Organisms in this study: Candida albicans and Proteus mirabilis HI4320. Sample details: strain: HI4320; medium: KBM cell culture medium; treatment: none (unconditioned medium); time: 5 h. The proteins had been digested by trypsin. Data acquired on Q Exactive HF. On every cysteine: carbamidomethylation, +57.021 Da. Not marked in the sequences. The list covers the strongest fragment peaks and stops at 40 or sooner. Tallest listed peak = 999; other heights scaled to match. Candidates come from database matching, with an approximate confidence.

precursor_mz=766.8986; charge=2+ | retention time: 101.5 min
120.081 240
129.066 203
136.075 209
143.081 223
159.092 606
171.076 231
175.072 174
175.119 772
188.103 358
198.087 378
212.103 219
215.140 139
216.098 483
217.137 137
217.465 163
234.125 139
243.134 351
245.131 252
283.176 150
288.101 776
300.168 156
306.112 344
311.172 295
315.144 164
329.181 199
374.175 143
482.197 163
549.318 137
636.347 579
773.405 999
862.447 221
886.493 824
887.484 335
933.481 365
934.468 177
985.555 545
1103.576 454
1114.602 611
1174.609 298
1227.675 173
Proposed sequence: SSMIEVLHSNFIR (0.99)
Formula: C67H109N19O20S
Calculated mass: 1531.7817 Da
Intensity explained: 54%
Bond coverage: 9 of 12
Protein match: Oligopeptide transport system permease protein OppB (oppB, B4EXA9)
Observed mass: 1531.783 Da
Fragment assignments:
- y1, 175.119
- y4, 549.318
- y5, 636.347
- y6, 773.405
- y7, 886.493
- y8, 985.555
- y9, 1114.602
- y10, 1227.675
- b2, 175.072
- b3, 306.112
- b3-H2O, 288.101
- int. IE-CO, 215.140
- int. MI-CO, 217.137
- int. IE, 243.134
- int. MI, 245.131
- int. MIE, 374.175
- imm F, 120.081